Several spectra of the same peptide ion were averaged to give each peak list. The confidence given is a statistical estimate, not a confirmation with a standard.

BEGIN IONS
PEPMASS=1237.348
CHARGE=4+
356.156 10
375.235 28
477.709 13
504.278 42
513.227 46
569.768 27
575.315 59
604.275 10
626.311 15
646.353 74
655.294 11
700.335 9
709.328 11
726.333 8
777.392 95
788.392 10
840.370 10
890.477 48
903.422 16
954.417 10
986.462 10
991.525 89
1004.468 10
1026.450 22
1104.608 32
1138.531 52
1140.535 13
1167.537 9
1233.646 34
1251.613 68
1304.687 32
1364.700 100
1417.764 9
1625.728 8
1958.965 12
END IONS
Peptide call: DGVHTAGAMNALLLPSGNTFIADTYVNDEPDAEELAEITLMAAETVR [0.90]
Bond coverage: 19 of 46
Species: Escherichia coli
Stretches of unproven order: D1-A8, P15-E29, P30-E34, T45-R47
Assigned peaks: {"y3": 375.235, "y4": 504.278, "y5": 575.315, "y6": 646.353, "y7": 777.392, "y8": 890.477, "y9": 991.525, "y10": 1104.608, "y11": 1233.646, "y12": 1304.687, "y13": 1417.764, "y18": 1958.965, "b8": 709.328, "b9": 840.370, "b10": 954.417, "b10++": 477.709, "b11++": 513.227, "b12": 1138.531, "b12++": 569.768, "b13": 1251.613, "b13++": 626.311, "b14": 1364.700, "internal PSGN": 356.156, "internal PSGNTF": 604.275, "internal PDAEEL": 655.294}

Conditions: Sample from Escherichia coli. The experiment used HCD for fragmentation.